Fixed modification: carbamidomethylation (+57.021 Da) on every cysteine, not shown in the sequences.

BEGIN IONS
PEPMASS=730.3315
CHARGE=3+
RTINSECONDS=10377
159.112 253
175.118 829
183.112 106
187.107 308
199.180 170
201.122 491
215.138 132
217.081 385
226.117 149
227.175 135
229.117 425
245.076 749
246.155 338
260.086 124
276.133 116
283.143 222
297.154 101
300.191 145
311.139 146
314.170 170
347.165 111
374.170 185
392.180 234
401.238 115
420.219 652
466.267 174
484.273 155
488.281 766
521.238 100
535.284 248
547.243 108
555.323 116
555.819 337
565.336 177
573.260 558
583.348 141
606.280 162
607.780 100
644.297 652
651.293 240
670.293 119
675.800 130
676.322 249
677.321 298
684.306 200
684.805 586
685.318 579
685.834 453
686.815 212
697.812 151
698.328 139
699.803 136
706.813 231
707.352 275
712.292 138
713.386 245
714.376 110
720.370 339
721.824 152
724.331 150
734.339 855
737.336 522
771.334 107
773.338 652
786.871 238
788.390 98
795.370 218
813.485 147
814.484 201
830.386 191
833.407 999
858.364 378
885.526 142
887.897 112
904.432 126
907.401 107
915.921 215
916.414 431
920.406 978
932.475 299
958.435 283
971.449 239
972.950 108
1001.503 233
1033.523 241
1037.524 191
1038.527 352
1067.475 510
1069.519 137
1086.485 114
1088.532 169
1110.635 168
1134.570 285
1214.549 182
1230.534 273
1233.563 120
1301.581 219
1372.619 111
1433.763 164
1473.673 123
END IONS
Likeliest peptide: DELGN[Deamidated]SVTASGWLSSHAEGDR
P(correct): 95%
PTMs: deamidation on N5 | Theoretical neutral mass: 2187.9669 Da | Error: +2.6 ppm | Matched intensity: 23% | Bond coverage: 16 of 20 | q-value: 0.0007
Fragment ions: [(175.118, "y1"), (245.076, "b2"), (737.336, "y14++"), (916.414, "y18++"), (217.081, "a2"), (858.364, "y8"), (651.293, "y12++"), (971.449, "y9"), (786.871, "y15++"), (1301.581, "y12"), (686.815, "y13++"), (684.306, "y6"), (830.386, "y16++"), (1214.549, "y11"), (724.331, "p-H2O+++"), (260.086, "int(GN[Deamidated]S)"), (1473.673, "y14"), (887.897, "y17++"), (347.165, "y3"), (1372.619, "y13"), (972.950, "y19++"), (547.243, "y5"), (771.334, "y7"), (907.401, "y18-H2O++"), (607.780, "y11++")]

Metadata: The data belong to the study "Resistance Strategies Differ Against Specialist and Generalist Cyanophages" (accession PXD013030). The sample: organism: Synechococcus; treatment: cyanophage infection. Protein cleavage by trypsin. Mass spectrometer Q Exactive, fragmentation HCD.